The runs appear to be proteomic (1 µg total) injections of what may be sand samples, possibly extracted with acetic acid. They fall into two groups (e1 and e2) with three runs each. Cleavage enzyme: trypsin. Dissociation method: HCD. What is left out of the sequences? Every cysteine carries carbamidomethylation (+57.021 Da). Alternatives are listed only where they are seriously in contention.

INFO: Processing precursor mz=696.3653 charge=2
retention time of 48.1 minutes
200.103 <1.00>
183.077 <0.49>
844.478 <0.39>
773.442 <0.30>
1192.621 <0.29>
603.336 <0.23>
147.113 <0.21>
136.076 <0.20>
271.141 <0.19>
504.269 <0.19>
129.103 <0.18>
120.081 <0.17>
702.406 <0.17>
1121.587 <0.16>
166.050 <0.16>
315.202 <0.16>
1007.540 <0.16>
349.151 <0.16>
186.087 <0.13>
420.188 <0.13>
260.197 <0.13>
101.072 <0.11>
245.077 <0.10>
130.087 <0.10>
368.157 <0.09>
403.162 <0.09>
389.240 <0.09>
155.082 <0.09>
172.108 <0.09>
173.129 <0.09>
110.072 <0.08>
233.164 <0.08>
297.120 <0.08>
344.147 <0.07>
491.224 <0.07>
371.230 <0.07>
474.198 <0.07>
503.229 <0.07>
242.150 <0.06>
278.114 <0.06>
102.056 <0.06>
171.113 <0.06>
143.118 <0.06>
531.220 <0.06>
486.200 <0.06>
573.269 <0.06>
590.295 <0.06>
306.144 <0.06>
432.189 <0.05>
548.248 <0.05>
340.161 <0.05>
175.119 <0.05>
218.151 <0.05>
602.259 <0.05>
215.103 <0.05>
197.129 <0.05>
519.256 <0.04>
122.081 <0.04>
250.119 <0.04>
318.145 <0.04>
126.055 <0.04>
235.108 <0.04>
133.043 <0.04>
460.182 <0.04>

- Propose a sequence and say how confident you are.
  AQANYAAVVDELK
Confidence in the match: 99%

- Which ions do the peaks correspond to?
  b2 at 200.103, b2-NH3 at 183.077, y8 at 844.478, y7 at 773.442, y11 at 1192.621, y5 at 603.336, y1 at 147.113, immonium Y at 136.076, b3 at 271.141, y4 at 504.269, y1-H2O at 129.103, y6 at 702.406, y10 at 1121.587, y9 at 1007.540, int ANY at 349.151, int AN at 186.087, int ANYA at 420.188, y2 at 260.197, immonium Q at 101.072, int DE at 245.077, y1-NH3 at 130.087, b4-NH3 at 368.157, y3 at 389.240, a2 at 172.108, int VDE at 344.147, y3-H2O at 371.230, int AAV at 242.150, int NY at 278.114, immonium E at 102.056, int AV at 171.113, int AV-CO at 143.118, b5-NH3 at 531.220, int YAA at 306.144, b5 at 548.248, b6-NH3 at 602.259, int VD at 215.103, int NY-CO at 250.119, int YA at 235.108

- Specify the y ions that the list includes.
  y1, y2, y3, y4, y5, y6, y7, y8, y9, y10 and y11.